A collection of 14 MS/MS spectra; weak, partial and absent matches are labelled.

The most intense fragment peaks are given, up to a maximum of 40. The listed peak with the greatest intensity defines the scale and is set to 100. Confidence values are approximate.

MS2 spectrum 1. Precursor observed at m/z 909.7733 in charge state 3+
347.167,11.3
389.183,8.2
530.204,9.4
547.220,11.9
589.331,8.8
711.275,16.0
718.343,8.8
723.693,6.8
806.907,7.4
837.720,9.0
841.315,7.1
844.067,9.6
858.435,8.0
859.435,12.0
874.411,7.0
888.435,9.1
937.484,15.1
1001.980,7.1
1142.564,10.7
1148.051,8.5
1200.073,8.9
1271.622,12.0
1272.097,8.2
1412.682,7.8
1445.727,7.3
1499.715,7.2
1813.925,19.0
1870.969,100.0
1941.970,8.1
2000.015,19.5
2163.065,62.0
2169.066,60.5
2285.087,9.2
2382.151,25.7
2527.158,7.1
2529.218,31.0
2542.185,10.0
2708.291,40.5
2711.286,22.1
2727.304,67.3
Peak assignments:
347.167 b3
589.331 y5
711.275 b6-NH3
806.907 y16-NH3++
858.435 y8
1445.727 y14
1870.969 y19
2000.015 y20
2163.065 y21
2727.304 parent
Rank 1: QAFSMYEPGSALKPFGGTPGDELATR
Est. probability: 0.90
Explained intensity: 42%; Species: Mus musculus; Precursor neutral mass: 2726.298 Da

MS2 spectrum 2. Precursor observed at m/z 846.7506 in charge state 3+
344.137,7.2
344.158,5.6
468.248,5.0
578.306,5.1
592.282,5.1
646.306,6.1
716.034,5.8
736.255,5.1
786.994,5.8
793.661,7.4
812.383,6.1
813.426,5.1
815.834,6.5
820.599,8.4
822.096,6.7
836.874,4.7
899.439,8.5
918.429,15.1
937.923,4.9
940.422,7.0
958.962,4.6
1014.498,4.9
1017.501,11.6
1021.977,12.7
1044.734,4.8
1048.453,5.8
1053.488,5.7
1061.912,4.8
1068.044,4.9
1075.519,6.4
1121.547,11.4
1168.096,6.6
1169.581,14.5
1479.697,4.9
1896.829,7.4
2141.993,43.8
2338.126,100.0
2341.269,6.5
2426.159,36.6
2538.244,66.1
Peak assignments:
646.306 y12++
918.429 y9
1017.501 y10
1021.977 y19++
1169.581 y22++
1896.829 y18-NH3
2141.993 y20
2338.126 y22
2538.244 parent
Rank 1: LSPVVEDGAELHHHVPEGWTGGSK
Est. probability: 0.90
Explained intensity: 56%; Species: Mus musculus; Precursor neutral mass: 2537.230 Da

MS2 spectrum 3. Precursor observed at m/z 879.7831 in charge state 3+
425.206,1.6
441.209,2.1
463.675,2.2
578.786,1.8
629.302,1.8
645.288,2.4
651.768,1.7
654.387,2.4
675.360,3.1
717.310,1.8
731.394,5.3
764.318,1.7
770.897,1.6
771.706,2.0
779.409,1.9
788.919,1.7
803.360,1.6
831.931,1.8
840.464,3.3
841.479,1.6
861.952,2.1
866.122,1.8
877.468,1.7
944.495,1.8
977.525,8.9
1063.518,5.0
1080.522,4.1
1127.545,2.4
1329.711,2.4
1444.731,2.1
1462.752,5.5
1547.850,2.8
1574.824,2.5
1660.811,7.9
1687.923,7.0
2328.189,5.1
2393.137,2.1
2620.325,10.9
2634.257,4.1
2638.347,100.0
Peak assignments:
425.206 y3
645.288 y5
654.387 b6
731.394 b13++
779.409 b14-NH3++
803.360 y7
840.464 b7
977.525 b8
1063.518 y9
1329.711 b12-H2O
1444.731 b13-NH3
1574.824 b14
1660.811 y15
1687.923 b15
2328.189 b21
Rank 1: RVGLVEWHPTTANILFSAGYDYK
Est. probability: 0.90
Explained intensity: 27%; Species: Mus musculus; Precursor neutral mass: 2636.327 Da

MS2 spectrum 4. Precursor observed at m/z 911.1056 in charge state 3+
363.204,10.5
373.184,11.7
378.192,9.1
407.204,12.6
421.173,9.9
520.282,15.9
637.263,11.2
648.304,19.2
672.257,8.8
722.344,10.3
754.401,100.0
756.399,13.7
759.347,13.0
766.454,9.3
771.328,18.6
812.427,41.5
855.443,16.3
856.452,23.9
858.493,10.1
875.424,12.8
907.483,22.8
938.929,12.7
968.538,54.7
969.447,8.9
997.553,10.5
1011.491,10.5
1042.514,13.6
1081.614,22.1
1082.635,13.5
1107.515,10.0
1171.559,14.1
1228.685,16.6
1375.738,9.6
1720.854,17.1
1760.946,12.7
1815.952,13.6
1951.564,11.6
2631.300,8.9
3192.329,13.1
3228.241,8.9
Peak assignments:
373.184 b4-H2O
407.204 y3
421.173 QEY internal
520.282 y4
648.304 b6
754.401 y6
855.443 y7
968.538 y8
1042.514 y17++
1081.614 y9
1228.685 y10
1720.854 y14
Rank 1: FGSVQEYEAC(+57.02)FGQFILTPHIMTR
Est. probability: 0.90
Explained intensity: 45%; Species: Mus musculus; Precursor neutral mass: 2730.295 Da

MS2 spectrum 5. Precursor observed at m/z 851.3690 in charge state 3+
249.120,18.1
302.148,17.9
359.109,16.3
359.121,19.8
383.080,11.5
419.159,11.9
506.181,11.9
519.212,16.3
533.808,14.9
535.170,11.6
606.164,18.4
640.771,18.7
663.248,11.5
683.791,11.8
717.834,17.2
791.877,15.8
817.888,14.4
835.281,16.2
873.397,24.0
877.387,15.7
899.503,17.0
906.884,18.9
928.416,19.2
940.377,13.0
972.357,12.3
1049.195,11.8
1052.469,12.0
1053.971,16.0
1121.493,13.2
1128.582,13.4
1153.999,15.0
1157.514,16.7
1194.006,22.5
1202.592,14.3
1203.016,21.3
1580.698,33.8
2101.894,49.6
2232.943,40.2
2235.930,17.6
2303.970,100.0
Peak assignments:
249.120 b2
302.148 b3-H2O
359.121 DDQ internal
419.159 TAMD internal
663.248 b6-H2O
899.503 y7
972.357 b8
1157.514 y9-NH3
1194.006 y19-H2O++
1203.016 y19++
1580.698 y12
2101.894 y16
2232.943 y17
2303.970 y18
Rank 1: FTAMDDQYFC(+57.02)VDC(+57.02)YKNYIAK
Est. probability: 0.90
Explained intensity: 50%; Species: Mus musculus; Precursor neutral mass: 2551.085 Da

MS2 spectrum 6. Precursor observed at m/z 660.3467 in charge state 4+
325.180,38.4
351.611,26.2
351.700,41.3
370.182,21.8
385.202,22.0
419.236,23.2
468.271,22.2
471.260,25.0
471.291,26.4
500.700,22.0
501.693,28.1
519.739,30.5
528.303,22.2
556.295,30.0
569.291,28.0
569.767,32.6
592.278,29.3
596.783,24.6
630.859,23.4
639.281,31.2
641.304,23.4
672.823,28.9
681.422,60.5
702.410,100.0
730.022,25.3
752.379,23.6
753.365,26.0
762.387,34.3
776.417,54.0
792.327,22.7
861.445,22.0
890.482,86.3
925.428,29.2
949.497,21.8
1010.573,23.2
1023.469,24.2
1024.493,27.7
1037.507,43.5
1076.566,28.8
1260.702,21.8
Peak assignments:
351.700 y6++
419.236 PAHL internal
556.295 PAHLH internal
630.859 y12++
702.410 y6
792.327 b8-H2O
890.482 y8
1076.566 y10
1260.702 y12
Rank 1: GANPGFHEAIGDVLALSVSTPAHLHK
Est. probability: 0.60
Precursor neutral mass: 2637.358 Da

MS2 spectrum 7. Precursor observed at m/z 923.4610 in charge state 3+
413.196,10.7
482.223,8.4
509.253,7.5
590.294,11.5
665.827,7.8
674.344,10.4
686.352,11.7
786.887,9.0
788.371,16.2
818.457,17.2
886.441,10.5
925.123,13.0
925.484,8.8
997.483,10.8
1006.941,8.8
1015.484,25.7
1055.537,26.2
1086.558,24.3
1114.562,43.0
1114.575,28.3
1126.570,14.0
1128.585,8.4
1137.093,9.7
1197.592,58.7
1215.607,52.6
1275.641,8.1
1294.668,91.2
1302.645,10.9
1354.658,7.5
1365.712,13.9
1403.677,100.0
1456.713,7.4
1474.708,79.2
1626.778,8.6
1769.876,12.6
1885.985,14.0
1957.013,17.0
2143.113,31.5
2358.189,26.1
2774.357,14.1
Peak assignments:
674.344 y13-H2O++
788.371 b7
925.484 y18-NH3++
997.483 b9-H2O
1015.484 b9
1055.537 y9
1114.562 b10
1126.570 y10
1197.592 y11
1215.607 b11
1294.668 y12
1302.645 b25-H2O++
1365.712 y13
1403.677 b13
1456.713 b14-H2O
1474.708 b14
Rank 1: ELGDHVHNLVTMGAPAAGLAEYLFDK
Est. probability: 0.90
Explained intensity: 64%; Species: Mus musculus; Precursor neutral mass: 2767.361 Da

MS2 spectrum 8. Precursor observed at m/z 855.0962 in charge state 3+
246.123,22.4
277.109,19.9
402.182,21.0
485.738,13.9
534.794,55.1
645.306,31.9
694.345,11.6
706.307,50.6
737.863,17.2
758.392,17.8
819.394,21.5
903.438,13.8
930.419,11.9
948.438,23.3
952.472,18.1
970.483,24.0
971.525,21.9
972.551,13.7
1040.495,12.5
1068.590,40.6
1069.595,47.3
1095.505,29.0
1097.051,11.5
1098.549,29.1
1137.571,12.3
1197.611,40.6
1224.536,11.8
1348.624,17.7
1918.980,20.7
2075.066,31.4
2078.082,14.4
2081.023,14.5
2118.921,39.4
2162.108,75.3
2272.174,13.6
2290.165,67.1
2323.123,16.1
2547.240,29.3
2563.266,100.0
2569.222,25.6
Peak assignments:
402.182 b3
534.794 y10++
645.306 b6
758.392 b7
971.525 y9
1068.590 y10
1069.595 y10 13C
1348.624 b12
1918.980 y17
2075.066 y19
2162.108 y20
2272.174 y21-H2O
2290.165 y21
2563.266 parent
Rank 1: C(+57.02)LQSGVLFQDEAFPPVSHSLGFK
Est. probability: 0.90
Explained intensity: 51%; Species: Mus musculus; Precursor neutral mass: 2562.267 Da

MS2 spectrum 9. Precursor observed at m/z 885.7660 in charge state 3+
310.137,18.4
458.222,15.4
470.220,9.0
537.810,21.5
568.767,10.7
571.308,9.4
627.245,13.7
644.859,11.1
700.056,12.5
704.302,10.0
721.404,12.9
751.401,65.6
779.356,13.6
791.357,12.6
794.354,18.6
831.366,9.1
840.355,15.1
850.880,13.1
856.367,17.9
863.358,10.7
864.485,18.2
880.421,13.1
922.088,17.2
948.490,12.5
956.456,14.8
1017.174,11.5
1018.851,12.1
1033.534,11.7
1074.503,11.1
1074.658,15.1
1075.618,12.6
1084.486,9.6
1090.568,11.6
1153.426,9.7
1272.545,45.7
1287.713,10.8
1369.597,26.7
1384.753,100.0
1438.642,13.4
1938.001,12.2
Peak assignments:
537.810 y10++
751.401 y7
791.357 b14++
856.367 b7
864.485 y8
1084.486 b9
1272.545 b11
1369.597 b12
Rank 1: ASSWWTHVEMGPPDPILGVTEAFK
Est. probability: 0.90
Explained intensity: 31%; Species: Mus musculus; Precursor neutral mass: 2654.276 Da

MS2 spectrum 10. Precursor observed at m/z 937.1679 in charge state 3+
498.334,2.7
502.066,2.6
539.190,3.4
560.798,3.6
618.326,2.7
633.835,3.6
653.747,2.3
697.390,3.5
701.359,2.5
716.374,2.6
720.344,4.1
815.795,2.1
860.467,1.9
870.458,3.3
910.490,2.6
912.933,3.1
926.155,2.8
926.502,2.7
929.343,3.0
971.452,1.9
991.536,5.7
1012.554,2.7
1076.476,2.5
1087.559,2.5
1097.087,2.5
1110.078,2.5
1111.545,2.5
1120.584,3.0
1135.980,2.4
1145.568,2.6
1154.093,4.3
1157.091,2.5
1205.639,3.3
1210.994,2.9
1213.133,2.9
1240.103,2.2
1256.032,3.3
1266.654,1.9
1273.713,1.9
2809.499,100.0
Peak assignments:
498.334 y4
618.326 b5
633.835 y10++
860.467 b7
991.536 y8
1154.093 y19++
1213.133 b20++
1266.654 y10
2809.499 parent
Rank 1: KNLFDELVLDKDLFQC(+57.02)VSFIIPR
Est. probability: 0.90
Explained intensity: 60%; Species: Mus musculus; Precursor neutral mass: 2808.482 Da

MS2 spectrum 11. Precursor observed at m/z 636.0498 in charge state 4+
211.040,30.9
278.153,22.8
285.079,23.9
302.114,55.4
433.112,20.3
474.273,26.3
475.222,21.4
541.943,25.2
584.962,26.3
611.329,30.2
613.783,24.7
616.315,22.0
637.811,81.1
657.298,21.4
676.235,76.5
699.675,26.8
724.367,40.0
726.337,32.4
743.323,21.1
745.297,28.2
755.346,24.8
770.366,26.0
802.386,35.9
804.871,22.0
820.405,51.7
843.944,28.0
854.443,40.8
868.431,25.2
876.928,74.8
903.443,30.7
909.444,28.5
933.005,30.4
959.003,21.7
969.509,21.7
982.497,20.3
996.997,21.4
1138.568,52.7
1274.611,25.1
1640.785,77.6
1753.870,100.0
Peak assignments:
278.153 y2
302.114 b2
584.962 y15+++
611.329 y5
637.811 y11++
676.235 b5
726.337 y6
755.346 b19+++
820.405 y14++
854.443 y7
868.431 y15-NH3++
876.928 y15++
1274.611 y11
Rank 1: WDEMNILTTYHPADKDYGLMK
Est. probability: 0.90
Explained intensity: 40%; Precursor neutral mass: 2540.170 Da

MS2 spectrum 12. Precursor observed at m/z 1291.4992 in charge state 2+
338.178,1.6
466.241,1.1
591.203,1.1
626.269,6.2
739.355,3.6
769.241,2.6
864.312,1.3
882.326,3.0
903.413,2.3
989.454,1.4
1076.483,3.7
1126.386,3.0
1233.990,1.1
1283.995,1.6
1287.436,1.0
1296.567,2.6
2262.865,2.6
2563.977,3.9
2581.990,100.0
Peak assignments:
338.178 y2
466.241 y3
626.269 y4
739.355 y5
769.241 b7
864.312 b8-H2O
882.326 b8
989.454 y7
1076.483 y8
1126.386 b10
1233.990 y20++
1296.567 y10
2262.865 y18
2581.990 parent
Rank 1: DGFSC(+57.02)SDIDEC(+57.02)GYSSYLC(+57.02)QYR
Est. probability: 0.99
Explained intensity: 93%; Species: Mus musculus; Precursor neutral mass: 2580.984 Da

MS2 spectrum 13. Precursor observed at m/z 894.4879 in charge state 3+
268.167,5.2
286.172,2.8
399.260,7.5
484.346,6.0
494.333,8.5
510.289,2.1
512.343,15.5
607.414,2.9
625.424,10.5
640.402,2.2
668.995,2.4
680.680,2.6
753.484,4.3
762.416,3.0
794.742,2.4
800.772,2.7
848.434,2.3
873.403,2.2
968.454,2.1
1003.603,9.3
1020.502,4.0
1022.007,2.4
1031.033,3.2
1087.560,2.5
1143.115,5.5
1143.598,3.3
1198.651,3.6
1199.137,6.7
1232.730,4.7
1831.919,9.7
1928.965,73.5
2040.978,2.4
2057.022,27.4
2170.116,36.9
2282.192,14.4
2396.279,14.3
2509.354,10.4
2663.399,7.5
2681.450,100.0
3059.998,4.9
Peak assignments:
268.167 b3-H2O
286.172 b3
399.260 b4
484.346 a5
494.333 b5-H2O
512.343 b5
607.414 b6-H2O
625.424 b6
753.484 b7
1003.603 y8
1020.502 y17-NH3++
1198.651 y20++
1831.919 y15
1928.965 y16
2057.022 y17
2170.116 y18
2396.279 y20
2509.354 y21
2681.450 parent
Rank 1: ATLLLIQPHC(+57.02)TSDLDRVEALIFR
Est. probability: 0.90
Explained intensity: 81%; Species: Mus musculus; Precursor neutral mass: 2680.442 Da

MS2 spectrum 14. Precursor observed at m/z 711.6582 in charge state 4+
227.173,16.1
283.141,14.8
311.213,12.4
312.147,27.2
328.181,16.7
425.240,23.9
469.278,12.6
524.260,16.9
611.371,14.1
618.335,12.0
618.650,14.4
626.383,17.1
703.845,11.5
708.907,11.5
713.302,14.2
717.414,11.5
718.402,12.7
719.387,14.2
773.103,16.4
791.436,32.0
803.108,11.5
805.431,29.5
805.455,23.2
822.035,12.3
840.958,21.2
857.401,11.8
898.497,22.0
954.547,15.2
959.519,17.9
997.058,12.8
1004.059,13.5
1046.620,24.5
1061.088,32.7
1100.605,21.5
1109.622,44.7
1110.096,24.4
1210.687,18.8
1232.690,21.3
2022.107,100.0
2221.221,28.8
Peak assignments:
227.173 b2
425.240 PVDI internal
626.383 b6
718.402 y6
805.431 y7
840.958 y14++
954.547 b17-H2O++
1046.620 y9
1061.088 y18++
1100.605 y19-H2O++
1109.622 y19++
1232.690 y10
2022.107 y17
Rank 1: IIVVSNPVDILTFVTWKLSGFPKNR
Est. probability: 0.90
Explained intensity: 46%; Species: Mus musculus; Precursor neutral mass: 2842.604 Da

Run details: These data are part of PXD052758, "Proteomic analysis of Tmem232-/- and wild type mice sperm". Sample origin: Mus musculus. Sperm lysed in 8 M urea with protease inhibitors, sonicated, BCA-quantified, trypsin-digested, TMT-labelled; UPLC coupled to timsTOF Pro; MaxQuant search against UniProt mouse. Digested with trypsin. Spectra from timsTOF Pro. Processing: isotope clusters collapsed and converted to charge 1; other peaks left as measured.